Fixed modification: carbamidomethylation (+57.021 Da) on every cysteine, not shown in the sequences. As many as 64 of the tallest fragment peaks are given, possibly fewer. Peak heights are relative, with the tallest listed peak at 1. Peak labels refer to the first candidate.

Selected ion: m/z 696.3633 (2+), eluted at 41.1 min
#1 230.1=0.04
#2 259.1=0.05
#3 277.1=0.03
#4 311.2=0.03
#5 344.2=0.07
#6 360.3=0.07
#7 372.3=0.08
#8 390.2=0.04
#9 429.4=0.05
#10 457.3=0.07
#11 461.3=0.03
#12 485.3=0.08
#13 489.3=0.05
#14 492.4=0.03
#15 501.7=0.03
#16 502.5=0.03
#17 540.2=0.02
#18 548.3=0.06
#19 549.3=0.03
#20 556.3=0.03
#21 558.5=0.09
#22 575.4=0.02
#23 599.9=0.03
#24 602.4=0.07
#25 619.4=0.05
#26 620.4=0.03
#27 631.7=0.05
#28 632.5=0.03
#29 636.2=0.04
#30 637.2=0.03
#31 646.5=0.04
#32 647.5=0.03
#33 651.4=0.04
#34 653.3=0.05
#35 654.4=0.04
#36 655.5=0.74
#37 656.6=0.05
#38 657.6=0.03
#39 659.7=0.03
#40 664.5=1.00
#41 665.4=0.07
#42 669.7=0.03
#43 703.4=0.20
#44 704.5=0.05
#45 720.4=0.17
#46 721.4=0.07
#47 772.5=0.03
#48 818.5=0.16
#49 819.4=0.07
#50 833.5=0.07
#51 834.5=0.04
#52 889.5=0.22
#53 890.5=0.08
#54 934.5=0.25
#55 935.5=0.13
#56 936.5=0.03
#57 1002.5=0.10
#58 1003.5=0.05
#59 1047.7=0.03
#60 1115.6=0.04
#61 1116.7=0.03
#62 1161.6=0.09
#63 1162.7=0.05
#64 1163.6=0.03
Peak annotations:
360.3 → y3
489.3 → y4
602.4 → y5
703.4 → y6
818.5 → y7
889.5 → y8
1002.5 → y9
1115.6 → y10
558.5 → y10²⁺
277.1 → b2
390.2 → b3
259.1 → b2-H2O
372.3 → b3-H2O
485.3 → b4-H2O
556.3 → b5-H2O
772.5 → b7-H2O
704.5 → y6+i
819.4 → y7+i
890.5 → y8+i
1003.5 → y9+i
1116.7 → y10+i
What it could be: {"EM(+15.99)ILADTLEGRK": 0.99}
Calculated monoisotopic mass: 1390.7126 Da
Error: -0.4 ppm
Bond coverage: 8 of 11
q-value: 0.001
Protein: pyruvate, phosphate dikinase (TCDM_00696, V5BBD4)
Protein positions: 603-614
Protein's organism: Trypanosoma cruzi

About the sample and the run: The sample originates from Trypanosoma cruzi Dm28c. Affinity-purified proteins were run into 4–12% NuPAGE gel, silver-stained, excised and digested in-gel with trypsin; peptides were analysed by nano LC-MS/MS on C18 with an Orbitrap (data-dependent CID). Sample conditions: strain: Dm28c; genotype: wild type. The proteins had been digested by trypsin. The spectra were recorded on LTQ Orbitrap XL ETD. Fragment masses are of low resolution, good to about 0.5 m/z.